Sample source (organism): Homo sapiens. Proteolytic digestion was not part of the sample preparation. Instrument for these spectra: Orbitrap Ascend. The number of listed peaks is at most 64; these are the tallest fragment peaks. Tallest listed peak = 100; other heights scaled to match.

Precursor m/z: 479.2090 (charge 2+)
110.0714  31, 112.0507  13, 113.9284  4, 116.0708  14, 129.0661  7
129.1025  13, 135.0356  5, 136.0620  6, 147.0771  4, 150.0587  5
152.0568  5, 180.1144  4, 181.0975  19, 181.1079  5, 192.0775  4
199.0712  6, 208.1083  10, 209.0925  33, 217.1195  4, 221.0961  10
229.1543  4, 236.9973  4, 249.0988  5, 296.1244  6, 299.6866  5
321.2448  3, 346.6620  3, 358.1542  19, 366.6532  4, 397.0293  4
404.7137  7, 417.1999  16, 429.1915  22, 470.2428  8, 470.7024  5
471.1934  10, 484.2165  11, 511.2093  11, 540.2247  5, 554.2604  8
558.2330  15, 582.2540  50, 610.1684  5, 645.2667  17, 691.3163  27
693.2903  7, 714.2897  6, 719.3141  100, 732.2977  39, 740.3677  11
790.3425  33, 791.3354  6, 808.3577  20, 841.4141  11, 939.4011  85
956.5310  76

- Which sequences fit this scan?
  QPSSEAHAM (prob. 99%)

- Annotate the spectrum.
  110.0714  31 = imm H, 112.0507  13 = unassigned, 113.9284  4 = unassigned, 116.0708  14 = unassigned, 129.0661  7 = unassigned
129.1025  13 = unassigned, 135.0356  5 = unassigned, 136.0620  6 = unassigned, 147.0771  4 = unassigned, 150.0587  5 = y1
152.0568  5 = unassigned, 180.1144  4 = unassigned, 181.0975  19 = unassigned, 181.1079  5 = unassigned, 192.0775  4 = unassigned
199.0712  6 = unassigned, 208.1083  10 = b2-H2O, 209.0925  33 = b2-NH3, 217.1195  4 = unassigned, 221.0961  10 = y2
229.1543  4 = unassigned, 236.9973  4 = unassigned, 249.0988  5 = unassigned, 296.1244  6 = b3-NH3, 299.6866  5 = unassigned
321.2448  3 = unassigned, 346.6620  3 = unassigned, 358.1542  19 = y3, 366.6532  4 = y7^2, 397.0293  4 = unassigned
404.7137  7 = unassigned, 417.1999  16 = unassigned, 429.1915  22 = y4, 470.2428  8 = unassigned, 470.7024  5 = unassigned
471.1934  10 = unassigned, 484.2165  11 = unassigned, 511.2093  11 = b5-H2O, 540.2247  5 = y5-H2O, 554.2604  8 = unassigned
558.2330  15 = y5, 582.2540  50 = b6-H2O, 610.1684  5 = unassigned, 645.2667  17 = y6, 691.3163  27 = unassigned
693.2903  7 = unassigned, 714.2897  6 = y7-H2O, 719.3141  100 = b7-H2O, 732.2977  39 = y7, 740.3677  11 = unassigned
790.3425  33 = b8-H2O, 791.3354  6 = b8-NH3, 808.3577  20 = b8, 841.4141  11 = unassigned, 939.4011  85 = unassigned
956.5310  76 = unassigned

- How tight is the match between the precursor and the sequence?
  With a calculated m/z of 479.2084, the error comes to +1.3 ppm.

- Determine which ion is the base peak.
  The identity of the m/z 719.3141 peak is b7-H2O: the first 7 residues (QPSSEAH), charge 1+ after loss of water.

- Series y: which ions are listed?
  y1, y2, y3, y4, y5, y6 and y7.

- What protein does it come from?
  Polyhomeotic-like protein 2 (PHC2, Q8IXK0), residues 388 to 396.